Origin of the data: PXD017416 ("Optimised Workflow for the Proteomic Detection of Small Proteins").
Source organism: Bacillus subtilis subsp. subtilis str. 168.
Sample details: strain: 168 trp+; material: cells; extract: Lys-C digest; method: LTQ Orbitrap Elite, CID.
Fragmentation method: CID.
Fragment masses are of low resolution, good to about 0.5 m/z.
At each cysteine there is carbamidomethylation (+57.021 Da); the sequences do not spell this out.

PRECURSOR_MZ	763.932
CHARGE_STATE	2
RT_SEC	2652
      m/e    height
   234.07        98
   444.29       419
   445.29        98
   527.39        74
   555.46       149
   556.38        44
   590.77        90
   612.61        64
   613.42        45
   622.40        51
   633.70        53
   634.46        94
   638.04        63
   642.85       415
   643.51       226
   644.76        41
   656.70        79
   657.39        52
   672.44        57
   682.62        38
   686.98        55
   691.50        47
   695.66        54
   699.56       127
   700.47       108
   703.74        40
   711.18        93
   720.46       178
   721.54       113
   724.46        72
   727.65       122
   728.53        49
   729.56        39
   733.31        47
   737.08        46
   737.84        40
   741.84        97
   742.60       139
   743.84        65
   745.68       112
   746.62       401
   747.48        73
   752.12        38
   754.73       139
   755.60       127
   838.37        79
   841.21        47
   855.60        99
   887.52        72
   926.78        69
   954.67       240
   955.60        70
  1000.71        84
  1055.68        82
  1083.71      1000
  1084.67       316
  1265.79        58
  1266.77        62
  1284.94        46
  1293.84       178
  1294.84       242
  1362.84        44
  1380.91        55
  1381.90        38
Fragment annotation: [(234.07, "y(2)"), (672.44, "y(6)"), (887.52, "y(8)"), (1000.71, "y(9)"), (1284.94, "y(11)"), (642.85, "y(11)^2"), (527.39, "b(4)"), (727.65, "b(6)"), (855.60, "b(7)"), (954.67, "b(8)"), (1083.71, "b(9)"), (1293.84, "b(11)"), (1380.91, "b(12)"), (555.46, "y(5)-18"), (1266.77, "y(11)-18"), (622.40, "b(5)-18"), (1362.84, "b(12)-18"), (612.61, "a(5)"), (699.56, "a(6)"), (1055.68, "a(9)"), (1265.79, "a(11)"), (444.29, "y(4) or y(8)^2"), (728.53, "b(6) iso1"), (955.60, "b(8) iso1"), (1084.67, "b(9) iso1"), (1381.90, "b(12) iso1")]
Match: IEQRLSQVEPISK
Match confidence: 99%
Alternatives: none in contention
Explained intensity: 54% | Backbone bonds with an ion: 9 of 12 | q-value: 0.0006 | Protein's organism: Bacillus subtilis | Measured neutral mass: 1525.849 Da